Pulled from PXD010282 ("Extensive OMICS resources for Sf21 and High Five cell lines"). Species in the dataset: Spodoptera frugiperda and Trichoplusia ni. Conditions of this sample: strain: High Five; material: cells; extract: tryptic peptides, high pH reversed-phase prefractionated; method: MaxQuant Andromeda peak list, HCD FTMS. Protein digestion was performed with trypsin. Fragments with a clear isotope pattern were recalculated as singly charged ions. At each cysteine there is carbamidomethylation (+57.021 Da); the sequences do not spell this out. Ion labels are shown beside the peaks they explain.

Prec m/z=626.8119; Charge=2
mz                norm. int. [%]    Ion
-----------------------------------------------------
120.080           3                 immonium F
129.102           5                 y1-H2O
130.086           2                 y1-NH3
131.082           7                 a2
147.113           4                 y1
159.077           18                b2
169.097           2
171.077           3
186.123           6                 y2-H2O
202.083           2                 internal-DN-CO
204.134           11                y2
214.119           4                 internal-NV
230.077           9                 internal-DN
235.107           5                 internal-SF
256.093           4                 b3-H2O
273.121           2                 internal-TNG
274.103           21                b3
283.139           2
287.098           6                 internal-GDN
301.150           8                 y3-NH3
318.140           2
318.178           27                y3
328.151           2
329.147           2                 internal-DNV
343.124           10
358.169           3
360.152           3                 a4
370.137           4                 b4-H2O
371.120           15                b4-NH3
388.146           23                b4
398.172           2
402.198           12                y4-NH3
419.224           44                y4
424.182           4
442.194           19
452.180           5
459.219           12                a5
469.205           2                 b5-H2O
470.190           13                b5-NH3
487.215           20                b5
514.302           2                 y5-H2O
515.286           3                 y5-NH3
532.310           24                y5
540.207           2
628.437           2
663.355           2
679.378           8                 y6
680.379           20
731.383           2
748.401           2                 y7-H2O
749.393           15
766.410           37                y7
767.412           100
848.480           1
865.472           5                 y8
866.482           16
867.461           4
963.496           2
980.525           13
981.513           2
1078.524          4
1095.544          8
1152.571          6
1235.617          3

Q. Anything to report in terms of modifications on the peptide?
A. Nope.

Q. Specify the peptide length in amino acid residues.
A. Its length is 12 residues.

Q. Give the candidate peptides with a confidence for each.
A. TGDNVSFLTNGK
Conf.: 0.99

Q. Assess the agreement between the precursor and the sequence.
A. The calculated m/z equals 626.8120; accordingly, the error equals -0.2 ppm.

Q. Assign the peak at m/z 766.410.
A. m/z: 766.410 | Ion: y7 | Description: the last 7 residues (SFLTNGK), charge 1+

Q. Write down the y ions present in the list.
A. y1, y2, y3, y4, y5, y6, y7 and y8.

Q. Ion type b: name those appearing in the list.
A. b2, b3, b4 and b5.